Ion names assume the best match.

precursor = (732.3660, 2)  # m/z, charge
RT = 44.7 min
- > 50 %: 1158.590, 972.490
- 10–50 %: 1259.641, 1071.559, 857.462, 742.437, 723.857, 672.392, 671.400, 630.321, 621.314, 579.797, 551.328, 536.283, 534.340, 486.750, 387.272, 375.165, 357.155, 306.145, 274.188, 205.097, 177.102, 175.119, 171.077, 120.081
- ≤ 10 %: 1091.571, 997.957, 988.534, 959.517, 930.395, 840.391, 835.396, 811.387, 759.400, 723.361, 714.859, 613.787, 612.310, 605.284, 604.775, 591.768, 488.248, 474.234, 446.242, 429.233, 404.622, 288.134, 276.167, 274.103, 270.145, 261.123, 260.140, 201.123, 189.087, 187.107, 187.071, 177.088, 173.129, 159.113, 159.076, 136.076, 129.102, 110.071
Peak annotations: {"y(1) +R": 175.119, "y(2) +V": 274.188, "y(3) +L": 387.272, "y(4) +F": 534.340, "y(5) +H": 671.400, "y(6) +A": 742.437, "y(7) +D": 857.462, "y(7) 2+": 429.233, "y(8) +D": 972.490, "y(8) 2+": 486.750, "y(9) +V": 1071.559, "y(9) 2+": 536.283, "y(10) +S": 1158.590, "y(10) 2+": 579.797, "y(11) +T": 1259.641, "y(11) 2+": 630.321, "b(2) +GF": 205.097, "b(3) +T": 306.145, "b(9)": 930.395, "y(11)-H2O 2+": 621.314, "b(3)-H2O": 288.134, "b(4)-H2O": 375.165, "b(5)-H2O": 474.234, "a(2)": 177.102, "parent-H2O 2+": 723.361, "parent-NH3 2+": 723.857, "internal-DA-CO": 159.076, "internal-SV-CO": 159.113, "internal-TS-H2O": 171.077, "internal-DA": 187.071, "internal-SV": 187.107, "internal-TS": 189.087, "imm H": 110.071, "imm F": 120.081}
Suggested sequence: GFTSVDDAHFLVR, 99%
Elemental formula: C66H98N18O20 | Neutral mass: 1462.717 Da | Residues the ladder does not order: G1-F2

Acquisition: The sample material stems from Homo sapiens. Ion dissociation was performed by HCD.